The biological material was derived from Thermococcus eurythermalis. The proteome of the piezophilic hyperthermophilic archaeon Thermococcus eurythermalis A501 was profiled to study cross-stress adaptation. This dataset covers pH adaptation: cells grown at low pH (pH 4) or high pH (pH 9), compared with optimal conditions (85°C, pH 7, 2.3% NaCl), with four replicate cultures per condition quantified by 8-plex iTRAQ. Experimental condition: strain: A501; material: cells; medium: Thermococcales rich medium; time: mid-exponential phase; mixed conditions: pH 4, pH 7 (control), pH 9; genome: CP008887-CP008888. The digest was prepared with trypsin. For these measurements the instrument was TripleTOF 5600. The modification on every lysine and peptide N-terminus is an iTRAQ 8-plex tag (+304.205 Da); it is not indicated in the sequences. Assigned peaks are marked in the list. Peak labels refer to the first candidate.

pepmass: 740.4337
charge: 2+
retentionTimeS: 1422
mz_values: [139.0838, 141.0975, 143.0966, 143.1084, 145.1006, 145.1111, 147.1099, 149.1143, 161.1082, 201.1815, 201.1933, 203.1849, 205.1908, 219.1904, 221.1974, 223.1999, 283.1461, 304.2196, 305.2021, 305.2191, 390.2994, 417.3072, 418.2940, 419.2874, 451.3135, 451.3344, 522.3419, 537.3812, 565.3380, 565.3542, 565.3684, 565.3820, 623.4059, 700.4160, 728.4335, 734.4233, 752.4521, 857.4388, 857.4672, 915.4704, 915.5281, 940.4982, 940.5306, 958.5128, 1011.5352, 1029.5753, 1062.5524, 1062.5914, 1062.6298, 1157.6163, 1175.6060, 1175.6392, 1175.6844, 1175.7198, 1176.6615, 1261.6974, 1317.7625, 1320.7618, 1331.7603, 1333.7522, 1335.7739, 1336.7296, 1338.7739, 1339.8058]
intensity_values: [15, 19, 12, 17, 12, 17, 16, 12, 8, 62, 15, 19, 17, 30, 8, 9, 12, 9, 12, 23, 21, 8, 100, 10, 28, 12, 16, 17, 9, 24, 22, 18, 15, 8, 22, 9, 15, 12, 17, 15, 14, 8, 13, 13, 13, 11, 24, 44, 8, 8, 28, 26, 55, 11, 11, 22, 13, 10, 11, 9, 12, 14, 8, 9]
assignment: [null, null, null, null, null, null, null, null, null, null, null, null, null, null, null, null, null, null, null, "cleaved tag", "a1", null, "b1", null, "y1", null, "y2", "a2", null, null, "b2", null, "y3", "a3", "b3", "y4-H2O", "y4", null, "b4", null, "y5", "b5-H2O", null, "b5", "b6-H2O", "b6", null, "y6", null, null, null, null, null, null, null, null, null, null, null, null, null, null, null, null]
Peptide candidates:
1. IFYETAK (prob. 0.99)
Modifications: only the fixed ones
Elemental formula: C56[13C]14H110N14[15N]2O18
Calculated mass: 1478.8594 Da
Bond coverage: 6 of 6
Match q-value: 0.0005
From protein: S-methyl-5'-thioadenosine phosphorylase (mtnP, A0A097QS34)
Protein positions: 136-142
Observed mass: 1478.853 Da
Residues whose order the peaks leave open: none